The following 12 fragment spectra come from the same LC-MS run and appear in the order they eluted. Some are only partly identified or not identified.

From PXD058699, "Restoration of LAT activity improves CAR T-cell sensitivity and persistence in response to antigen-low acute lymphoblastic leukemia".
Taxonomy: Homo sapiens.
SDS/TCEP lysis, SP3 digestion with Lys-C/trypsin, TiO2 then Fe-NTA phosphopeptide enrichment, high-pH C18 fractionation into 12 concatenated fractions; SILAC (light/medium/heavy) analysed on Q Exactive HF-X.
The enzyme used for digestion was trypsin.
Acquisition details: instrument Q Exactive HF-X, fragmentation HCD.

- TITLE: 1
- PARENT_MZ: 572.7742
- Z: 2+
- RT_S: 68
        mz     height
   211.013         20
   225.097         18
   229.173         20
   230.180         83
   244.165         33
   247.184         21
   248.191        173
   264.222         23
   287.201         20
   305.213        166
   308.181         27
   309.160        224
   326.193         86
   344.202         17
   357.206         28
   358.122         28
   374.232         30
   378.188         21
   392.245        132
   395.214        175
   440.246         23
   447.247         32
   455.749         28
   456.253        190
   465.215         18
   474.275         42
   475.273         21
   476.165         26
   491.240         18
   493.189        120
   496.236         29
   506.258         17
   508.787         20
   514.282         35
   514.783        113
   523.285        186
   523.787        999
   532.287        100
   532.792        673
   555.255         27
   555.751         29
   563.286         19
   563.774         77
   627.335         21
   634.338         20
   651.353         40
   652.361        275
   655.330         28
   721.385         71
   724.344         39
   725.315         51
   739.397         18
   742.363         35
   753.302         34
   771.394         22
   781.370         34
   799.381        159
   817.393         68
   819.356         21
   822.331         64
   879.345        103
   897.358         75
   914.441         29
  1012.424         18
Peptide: YR[Label:13C(6)]S[Phospho]PYSGPK[Label:2H(4)], probability 0.99
Precursor neutral mass: 1143.534 Da
Assignments:
  230.18 y2-H2O
  248.19 y2
  287.20 y3-H2O
  305.21 y3
  308.18 b2-H2O
  326.19 b2
  374.23 y4-H2O
  392.25 y4
  395.21 b3-H3PO4
  476.17 b3-NH3
  491.24 y8 2+
  493.19 b3
  523.79 prec-H3PO4 2+
  563.77 prec-H2O 2+
  652.36 y6
  655.33 b5-H3PO4
  721.39 y7-H3PO4
  725.32 a5
  742.36 b6-H3PO4
  753.30 b5
  799.38 b7-H3PO4
  819.36 y7
  822.33 b6-H2O
  879.35 b7-H2O
  897.36 b7

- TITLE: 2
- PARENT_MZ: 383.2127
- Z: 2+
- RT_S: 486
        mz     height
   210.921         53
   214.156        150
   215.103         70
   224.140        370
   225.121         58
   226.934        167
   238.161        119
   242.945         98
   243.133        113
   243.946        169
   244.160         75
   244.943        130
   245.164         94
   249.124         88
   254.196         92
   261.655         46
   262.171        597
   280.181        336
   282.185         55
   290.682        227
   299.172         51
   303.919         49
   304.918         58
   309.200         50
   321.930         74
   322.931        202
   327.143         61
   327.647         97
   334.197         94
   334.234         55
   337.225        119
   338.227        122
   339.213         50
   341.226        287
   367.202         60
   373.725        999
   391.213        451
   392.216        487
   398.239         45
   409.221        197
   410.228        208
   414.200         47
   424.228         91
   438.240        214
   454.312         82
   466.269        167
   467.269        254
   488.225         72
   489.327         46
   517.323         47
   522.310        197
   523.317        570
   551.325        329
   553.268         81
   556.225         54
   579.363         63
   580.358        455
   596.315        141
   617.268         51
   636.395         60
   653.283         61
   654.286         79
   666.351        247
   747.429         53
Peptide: VDIAEGR[Label:13C(6)], probability 0.85
Precursor neutral mass: 764.411 Da
Assignments:
  215.10 b2
  238.16 y2
  367.20 y3
  438.24 y4
  551.33 y5
  666.35 y6

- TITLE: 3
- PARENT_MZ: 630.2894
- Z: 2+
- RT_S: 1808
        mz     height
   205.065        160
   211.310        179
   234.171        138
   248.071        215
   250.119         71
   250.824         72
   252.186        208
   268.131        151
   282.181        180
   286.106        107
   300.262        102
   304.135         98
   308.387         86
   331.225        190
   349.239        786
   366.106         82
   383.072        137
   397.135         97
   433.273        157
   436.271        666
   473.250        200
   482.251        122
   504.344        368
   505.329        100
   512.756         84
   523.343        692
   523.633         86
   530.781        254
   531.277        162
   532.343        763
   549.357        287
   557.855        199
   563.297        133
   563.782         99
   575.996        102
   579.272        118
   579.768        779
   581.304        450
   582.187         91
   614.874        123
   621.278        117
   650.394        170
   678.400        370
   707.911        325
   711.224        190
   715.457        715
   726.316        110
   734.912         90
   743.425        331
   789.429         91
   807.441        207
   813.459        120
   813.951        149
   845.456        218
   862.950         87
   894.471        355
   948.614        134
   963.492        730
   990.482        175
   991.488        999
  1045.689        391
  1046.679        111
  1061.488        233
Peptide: TPS[Phospho]SEEISPTK[Label:2H(4)], probability 0.98
Precursor neutral mass: 1258.564 Da
Assignments:
  234.17 y2-H2O
  252.19 y2
  268.13 b3-H3PO4
  331.23 y3-H2O
  349.24 y3
  366.11 b3
  436.27 y4
  482.25 y9-H3PO4 2+
  530.78 y10-H3PO4 2+
  549.36 y5
  579.77 y10 2+
  581.30 prec-H3PO4 2+
  582.19 b5
  621.28 prec-H2O 2+
  678.40 y6
  711.22 b6
  789.43 y7-H2O
  807.44 y7
  894.47 y8
  963.49 y9-H3PO4

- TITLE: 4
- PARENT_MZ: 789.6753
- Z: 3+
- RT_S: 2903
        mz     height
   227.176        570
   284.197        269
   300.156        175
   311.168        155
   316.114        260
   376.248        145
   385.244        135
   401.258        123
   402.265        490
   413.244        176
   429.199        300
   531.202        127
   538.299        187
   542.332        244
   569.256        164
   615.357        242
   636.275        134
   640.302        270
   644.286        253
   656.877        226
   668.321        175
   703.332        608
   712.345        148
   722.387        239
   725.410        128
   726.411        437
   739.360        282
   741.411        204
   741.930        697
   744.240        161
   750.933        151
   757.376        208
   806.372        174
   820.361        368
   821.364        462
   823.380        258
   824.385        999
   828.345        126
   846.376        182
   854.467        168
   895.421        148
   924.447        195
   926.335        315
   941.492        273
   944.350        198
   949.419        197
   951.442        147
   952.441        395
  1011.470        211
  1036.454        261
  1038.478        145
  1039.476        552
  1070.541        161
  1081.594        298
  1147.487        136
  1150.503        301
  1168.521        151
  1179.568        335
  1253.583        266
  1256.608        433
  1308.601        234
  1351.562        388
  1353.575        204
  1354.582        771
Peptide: EQS[Phospho]HAEISPPAESGQAVEEC[Carbamidomethyl]K[Label:2H(4)], probability 0.80; alternatively EQSHAEIS[Phospho]PPAESGQAVEEC[Carbamidomethyl]K[Label:2H(4)], probability 0.05
These differ only in where the modification sits.
Precursor neutral mass: 2366.004 Da
Assignments, taking the likeliest candidate:
  311.17 y2
  569.26 y4
  668.32 y5
  703.33 y13 2+
  739.36 y6
  744.24 b6-H2O
  924.45 y8
  944.35 b8-H2O
  1011.47 y9
  1308.60 y12

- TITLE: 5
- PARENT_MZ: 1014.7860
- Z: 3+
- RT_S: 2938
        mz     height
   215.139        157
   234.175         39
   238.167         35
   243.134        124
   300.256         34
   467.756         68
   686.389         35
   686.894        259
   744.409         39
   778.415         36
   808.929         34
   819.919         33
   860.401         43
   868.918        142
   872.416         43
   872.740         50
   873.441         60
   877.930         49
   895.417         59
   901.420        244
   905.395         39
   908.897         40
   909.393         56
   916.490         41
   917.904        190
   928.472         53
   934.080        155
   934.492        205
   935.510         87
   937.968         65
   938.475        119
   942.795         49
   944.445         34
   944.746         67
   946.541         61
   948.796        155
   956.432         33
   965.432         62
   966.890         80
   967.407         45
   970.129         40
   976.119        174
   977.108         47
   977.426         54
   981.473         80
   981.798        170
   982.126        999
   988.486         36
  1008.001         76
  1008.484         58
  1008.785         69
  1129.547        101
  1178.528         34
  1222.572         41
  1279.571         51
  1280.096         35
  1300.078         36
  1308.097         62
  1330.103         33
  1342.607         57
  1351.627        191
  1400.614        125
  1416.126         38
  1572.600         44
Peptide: LESGGGGEGGEGT[Phospho]EEEDGAER[Label:13C(6)]EAALER[Label:13C(6)]PR[Label:13C(6)], probability 0.90
Precursor neutral mass: 3041.336 Da
Assignments:
  215.14 a2
  243.13 b2
  686.89 y12 2+
  744.41 y13 2+
  808.93 y14 2+
  873.44 y15 2+
  934.08 y27 3+
  937.97 y16 2+
  938.48 y16 2+ 13C
  982.13 prec-H3PO4 3+
  1008.00 y18-H3PO4 2+
  1008.79 prec-H2O 3+
  1129.55 y21-H3PO4 2+
  1178.53 y21 2+
  1222.57 y23-H3PO4 2+
  1300.08 y24 2+
  1308.10 y26-H3PO4 2+
  1351.63 y27-H3PO4 2+
  1400.61 y27 2+
  1416.13 y28-H3PO4 2+
  1572.60 b17-H3PO4

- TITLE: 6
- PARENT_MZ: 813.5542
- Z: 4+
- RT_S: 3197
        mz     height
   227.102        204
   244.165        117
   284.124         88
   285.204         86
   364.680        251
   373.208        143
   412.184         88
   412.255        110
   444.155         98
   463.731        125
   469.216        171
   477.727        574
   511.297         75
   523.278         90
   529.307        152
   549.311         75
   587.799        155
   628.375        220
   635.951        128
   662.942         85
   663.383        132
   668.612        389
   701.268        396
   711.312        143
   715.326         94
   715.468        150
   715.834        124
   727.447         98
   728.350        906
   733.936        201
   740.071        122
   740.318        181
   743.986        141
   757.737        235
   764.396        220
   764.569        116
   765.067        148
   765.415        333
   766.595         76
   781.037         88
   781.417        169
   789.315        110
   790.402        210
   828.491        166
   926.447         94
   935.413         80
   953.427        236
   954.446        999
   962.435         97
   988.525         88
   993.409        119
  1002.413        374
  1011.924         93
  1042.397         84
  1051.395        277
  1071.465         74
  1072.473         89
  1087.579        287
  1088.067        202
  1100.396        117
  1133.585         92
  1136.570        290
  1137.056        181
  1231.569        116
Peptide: KRPAC[Carbamidomethyl]DPEPGES[Phospho]GS[Phospho]S[Phospho]S[Phospho]DEGC[Carbamidomethyl]TVVRPEK, probability 0.85
Precursor neutral mass: 3250.188 Da
Assignments:
  284.12 int EPG
  285.20 b2
  364.68 b6 2+
  373.21 y3
  444.16 int PAC[Carbamidomethyl]D
  469.22 b8-NH3 2+
  477.73 b8 2+
  511.30 y4-H2O
  523.28 y9 2+
  529.31 y4
  587.80 y10 2+
  628.38 y5
  727.45 y6
  728.35 b6
  766.60 y19 3+
  828.49 y7
  926.45 a8
  954.45 b8
  988.53 y8
  1100.40 y19-H3PO4 2+

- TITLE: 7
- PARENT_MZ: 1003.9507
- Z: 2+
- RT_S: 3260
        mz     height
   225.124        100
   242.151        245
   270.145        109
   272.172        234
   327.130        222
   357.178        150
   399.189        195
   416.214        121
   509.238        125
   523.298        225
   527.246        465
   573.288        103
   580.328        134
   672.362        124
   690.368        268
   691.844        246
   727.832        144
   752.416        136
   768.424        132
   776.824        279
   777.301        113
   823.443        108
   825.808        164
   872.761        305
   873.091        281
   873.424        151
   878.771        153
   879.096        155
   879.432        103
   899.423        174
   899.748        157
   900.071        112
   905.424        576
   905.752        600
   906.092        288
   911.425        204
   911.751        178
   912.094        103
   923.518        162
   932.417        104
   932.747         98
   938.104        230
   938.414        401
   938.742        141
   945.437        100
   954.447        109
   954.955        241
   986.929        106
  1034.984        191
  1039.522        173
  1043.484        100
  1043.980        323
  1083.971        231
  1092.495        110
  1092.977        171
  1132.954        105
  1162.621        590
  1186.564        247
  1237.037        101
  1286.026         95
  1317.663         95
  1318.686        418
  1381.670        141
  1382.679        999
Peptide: S[Phospho]LSEQPVM[Oxidation]DTATATEQAK[Label:2H(4)], probability 0.80; alternatively SLS[Phospho]EQPVM[Oxidation]DTATATEQAK[Label:2H(4)], probability 0.10
These differ only in where the modification sits.
Precursor neutral mass: 2005.887 Da
Assignments, taking the likeliest candidate:
  270.15 b3-H3PO4
  399.19 b4-H3PO4
  527.25 b5-H3PO4
  580.33 y5
  691.84 y13 2+
  752.42 y7
  823.44 y8
  954.96 prec-H3PO4 2+
  1039.52 y10
  1186.56 y11
  1318.69 y13-CH4SO
  1382.68 y13

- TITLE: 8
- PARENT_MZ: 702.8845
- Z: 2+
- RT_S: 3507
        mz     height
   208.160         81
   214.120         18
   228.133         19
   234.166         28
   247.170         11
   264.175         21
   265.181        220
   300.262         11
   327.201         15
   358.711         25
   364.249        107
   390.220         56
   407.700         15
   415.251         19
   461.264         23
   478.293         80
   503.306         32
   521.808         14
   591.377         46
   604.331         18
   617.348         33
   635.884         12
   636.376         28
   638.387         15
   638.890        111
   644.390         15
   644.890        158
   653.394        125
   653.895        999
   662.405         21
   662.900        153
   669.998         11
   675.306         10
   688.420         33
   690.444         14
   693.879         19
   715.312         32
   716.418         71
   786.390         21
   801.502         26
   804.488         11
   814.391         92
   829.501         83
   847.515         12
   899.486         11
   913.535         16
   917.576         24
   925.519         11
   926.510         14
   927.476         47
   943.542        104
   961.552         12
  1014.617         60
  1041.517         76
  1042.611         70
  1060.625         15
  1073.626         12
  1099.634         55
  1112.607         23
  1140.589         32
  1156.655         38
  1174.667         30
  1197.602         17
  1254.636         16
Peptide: R[Label:13C(6)]ASS[Phospho]LNVLNVGGK[Label:2H(4)], probability 0.65; alternatively R[Label:13C(6)]AS[Phospho]SLNVLNVGGK[Label:2H(4)], probability 0.35
These differ only in where the modification sits.
Precursor neutral mass: 1403.754 Da
Assignments, taking the likeliest candidate:
  208.16 y2
  214.12 int NV
  228.13 int LN
  234.17 b2
  247.17 y3-H2O
  265.18 y3
  327.20 int LNV
  358.71 b7-H3PO4 2+
  364.25 y4
  390.22 b4-H3PO4
  407.70 b7 2+
  415.25 b8-H3PO4 2+
  461.26 y5-NH3
  478.29 y5
  503.31 b5-H3PO4
  521.81 b10-H3PO4 2+
  591.38 y6
  617.35 b6-H3PO4
  653.90 prec-H3PO4 2+
  690.44 y7
  693.88 prec-H2O 2+
  716.42 b7-H3PO4
  804.49 y8
  814.39 b7
  829.50 b8-H3PO4
  899.49 a8
  917.58 y9
  927.48 b8
  943.54 b9-H3PO4
  1041.52 b9
  1042.61 b10-H3PO4
  1073.63 y11-H3PO4
  1099.63 b11-H3PO4
  1140.59 b10
  1156.66 b12-H3PO4
  1197.60 b11
  1254.64 b12

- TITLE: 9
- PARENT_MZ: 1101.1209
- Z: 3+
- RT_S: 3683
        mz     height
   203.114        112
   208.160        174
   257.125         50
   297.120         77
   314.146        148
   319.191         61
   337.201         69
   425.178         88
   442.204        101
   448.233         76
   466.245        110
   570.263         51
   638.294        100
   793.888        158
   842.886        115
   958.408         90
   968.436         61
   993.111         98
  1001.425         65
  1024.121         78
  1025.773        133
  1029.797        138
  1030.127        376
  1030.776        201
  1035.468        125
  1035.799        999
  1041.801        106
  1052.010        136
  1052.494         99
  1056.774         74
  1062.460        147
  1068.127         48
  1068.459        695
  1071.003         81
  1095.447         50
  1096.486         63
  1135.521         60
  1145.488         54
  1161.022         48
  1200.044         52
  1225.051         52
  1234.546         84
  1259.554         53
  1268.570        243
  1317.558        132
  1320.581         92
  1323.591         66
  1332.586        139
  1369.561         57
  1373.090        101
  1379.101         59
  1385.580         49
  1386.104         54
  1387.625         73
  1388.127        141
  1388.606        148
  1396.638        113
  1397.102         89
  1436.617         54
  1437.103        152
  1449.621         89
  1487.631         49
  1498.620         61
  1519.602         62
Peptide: GAGQQQSQEMMEVDR[Label:13C(6)]R[Label:13C(6)]VES[Phospho]EES[Phospho]GDEEGK[Label:2H(4)], probability 0.90
Precursor neutral mass: 3300.341 Da
Assignments:
  208.16 y2
  257.13 int AGQ
  297.12 b4-NH3
  314.15 b4
  319.19 y3-H2O
  337.20 y3
  425.18 b5-NH3
  442.20 b5
  448.23 y4-H2O
  466.25 y4
  570.26 b6
  638.29 y6
  842.89 y14-H3PO4 2+
  1068.46 prec-H3PO4 3+
  1071.00 b19-H3PO4 2+
  1095.45 prec-NH3 3+
  1135.52 b20-H3PO4 2+
  1145.49 y19-H3PO4 2+
  1200.04 b21-H3PO4 2+
  1317.56 y22-H3PO4 2+
  1369.56 b24-H3PO4 2+
  1498.62 b26-H3PO4 2+
  1519.60 b14

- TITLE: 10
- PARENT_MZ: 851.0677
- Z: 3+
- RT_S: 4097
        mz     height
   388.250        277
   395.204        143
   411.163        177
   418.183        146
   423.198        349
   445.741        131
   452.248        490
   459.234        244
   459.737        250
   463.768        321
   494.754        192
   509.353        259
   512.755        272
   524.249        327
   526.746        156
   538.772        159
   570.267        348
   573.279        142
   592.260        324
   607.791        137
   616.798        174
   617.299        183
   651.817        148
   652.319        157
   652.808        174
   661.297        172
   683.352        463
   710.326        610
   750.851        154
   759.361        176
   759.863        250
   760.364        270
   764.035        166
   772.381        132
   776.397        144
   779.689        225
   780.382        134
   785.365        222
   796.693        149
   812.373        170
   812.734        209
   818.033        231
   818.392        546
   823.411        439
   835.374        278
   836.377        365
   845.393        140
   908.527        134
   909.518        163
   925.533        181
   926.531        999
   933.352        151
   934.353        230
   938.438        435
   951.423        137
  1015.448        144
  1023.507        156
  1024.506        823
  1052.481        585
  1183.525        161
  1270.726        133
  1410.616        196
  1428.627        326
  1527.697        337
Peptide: HGTDLWIDNMSSAVPNHS[Phospho]PEK[Label:2H(4)]K[Label:2H(4)], probability 0.90
Precursor neutral mass: 2550.181 Da
Assignments:
  411.16 b4
  463.77 y8-H3PO4 2+
  509.35 y4
  512.76 y8 2+
  524.25 b5
  526.75 b9 2+
  592.26 b10 2+
  710.33 b6
  823.41 b7
  845.39 prec-NH3 3+
  926.53 y8-H3PO4
  938.44 b8
  1024.51 y8
  1052.48 b9
  1183.53 b10
  1410.62 b13-H2O
  1428.63 b13
  1527.70 b14

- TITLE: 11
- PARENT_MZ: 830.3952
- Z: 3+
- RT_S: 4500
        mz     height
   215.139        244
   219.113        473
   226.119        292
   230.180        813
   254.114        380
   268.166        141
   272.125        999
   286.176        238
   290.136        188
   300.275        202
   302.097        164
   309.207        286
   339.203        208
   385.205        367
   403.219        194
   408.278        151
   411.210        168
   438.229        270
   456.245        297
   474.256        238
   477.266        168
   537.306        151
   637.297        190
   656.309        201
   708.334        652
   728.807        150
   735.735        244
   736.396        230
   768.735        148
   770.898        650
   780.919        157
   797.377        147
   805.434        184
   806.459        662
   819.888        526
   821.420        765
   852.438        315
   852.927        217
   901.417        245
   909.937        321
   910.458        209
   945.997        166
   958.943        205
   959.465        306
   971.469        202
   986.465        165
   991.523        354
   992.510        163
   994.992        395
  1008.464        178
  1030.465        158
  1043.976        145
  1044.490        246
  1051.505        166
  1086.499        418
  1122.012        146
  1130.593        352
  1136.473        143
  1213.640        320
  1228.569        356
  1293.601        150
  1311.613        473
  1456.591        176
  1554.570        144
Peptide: STTLAVDYPK[Label:2H(4)]T[Phospho]PTGS[Phospho]PATEVSAK[Label:2H(4)], probability 0.95
Precursor neutral mass: 2488.164 Da
Assignments:
  215.14 int TL
  230.18 int PK[Label:2H(4)]
  268.17 int TLA-H2O
  272.13 b3-H2O
  286.18 int TLA
  290.14 b3
  309.21 y3
  385.21 b4-H2O
  403.22 b4
  408.28 y4
  456.25 b5-H2O
  474.26 b5
  656.31 y13-H3PO4 2+
  770.90 y15-H3PO4 2+
  806.46 y8
  819.89 y15 2+
  852.44 y16-H3PO4 2+
  901.42 y16 2+
  909.94 y17-H3PO4 2+
  958.94 y17 2+
  959.47 y18-H3PO4 2+
  994.99 y19-H3PO4 2+
  1008.46 y18 2+
  1030.47 y10
  1043.98 y19 2+
  1130.59 y12-H3PO4
  1228.57 y12
  1311.61 y13-H3PO4

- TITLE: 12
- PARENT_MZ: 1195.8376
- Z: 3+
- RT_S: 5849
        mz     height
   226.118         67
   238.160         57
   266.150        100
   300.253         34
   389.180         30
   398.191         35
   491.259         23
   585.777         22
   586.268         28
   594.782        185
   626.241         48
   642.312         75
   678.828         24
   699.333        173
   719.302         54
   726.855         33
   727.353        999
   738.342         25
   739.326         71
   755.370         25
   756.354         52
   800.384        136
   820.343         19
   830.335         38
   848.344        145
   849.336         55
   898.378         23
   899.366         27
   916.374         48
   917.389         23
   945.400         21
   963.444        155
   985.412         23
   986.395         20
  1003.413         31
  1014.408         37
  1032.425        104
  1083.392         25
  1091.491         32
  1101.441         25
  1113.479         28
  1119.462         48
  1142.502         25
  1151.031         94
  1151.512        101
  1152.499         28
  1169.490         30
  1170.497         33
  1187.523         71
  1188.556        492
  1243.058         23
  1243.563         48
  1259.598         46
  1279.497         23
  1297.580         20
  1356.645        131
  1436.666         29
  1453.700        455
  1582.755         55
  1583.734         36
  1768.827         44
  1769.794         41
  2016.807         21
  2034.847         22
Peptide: QASTGS[Phospho]ELC[Carbamidomethyl]SPSPGSGSFGEEPPAPQYTGPFC[Carbamidomethyl]GR[Label:13C(6)], probability 0.35; alternatively QAS[Phospho]TGSELC[Carbamidomethyl]SPSPGSGSFGEEPPAPQYTGPFC[Carbamidomethyl]GR[Label:13C(6)], probability 0.30; alternatively QAST[Phospho]GSELC[Carbamidomethyl]SPSPGSGSFGEEPPAPQYTGPFC[Carbamidomethyl]GR[Label:13C(6)], probability 0.20; alternatively QASTGSELC[Carbamidomethyl]S[Phospho]PSPGSGSFGEEPPAPQYTGPFC[Carbamidomethyl]GR[Label:13C(6)], probability 0.10
These differ only in where the modification sits.
Precursor neutral mass: 3584.491 Da
Assignments, taking the likeliest candidate:
  226.12 int PQ
  238.16 y2
  266.15 int PPA
  389.18 int PQY
  398.19 y3
  491.26 int PPAPQ
  585.78 y10-H2O 2+
  586.27 y10-NH3 2+
  594.78 y10 2+
  642.31 y5
  678.83 y12 2+
  699.33 y6
  727.35 y13 2+
  756.35 b8-H3PO4
  800.38 y7
  916.37 b9-H3PO4
  963.44 y8
  1003.41 b10-H3PO4
  1083.39 b10-H2O
  1091.49 y9
  1142.50 y22-NH3 2+
  1151.03 y22 2+
  1188.56 y10
  1243.06 y24 2+
  1243.56 y24 2+ 13C
  1259.60 y11
  1356.65 y12
  1436.67 y13-NH3
  1453.70 y13
  1582.76 y14
  2034.85 b21-H3PO4